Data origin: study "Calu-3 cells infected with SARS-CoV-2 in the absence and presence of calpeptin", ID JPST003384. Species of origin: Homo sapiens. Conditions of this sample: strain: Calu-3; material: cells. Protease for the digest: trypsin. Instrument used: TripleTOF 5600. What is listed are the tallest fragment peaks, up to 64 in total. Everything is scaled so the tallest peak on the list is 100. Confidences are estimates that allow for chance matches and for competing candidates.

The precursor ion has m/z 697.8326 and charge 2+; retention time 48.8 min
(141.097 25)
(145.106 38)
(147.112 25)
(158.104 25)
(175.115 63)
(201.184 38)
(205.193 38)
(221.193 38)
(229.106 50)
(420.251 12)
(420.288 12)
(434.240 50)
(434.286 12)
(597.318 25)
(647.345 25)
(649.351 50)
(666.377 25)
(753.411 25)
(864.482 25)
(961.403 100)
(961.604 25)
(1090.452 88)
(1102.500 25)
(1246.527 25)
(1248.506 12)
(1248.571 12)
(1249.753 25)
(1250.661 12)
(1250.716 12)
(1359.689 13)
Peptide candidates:
* [iTRAQ8plex]-EYC[Methylthio]PMVFR (90%)
Elemental formula: C55[13C]7H95N14[15N]O15S3; Precursor mass error: +0.5 ppm; Share of listed intensity explained: 18%; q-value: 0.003; Order not fixed by the main ion series: P4-R8
Marked peaks: 597.32 (b2+); 649.35 (y5+); 961.40 (y7+)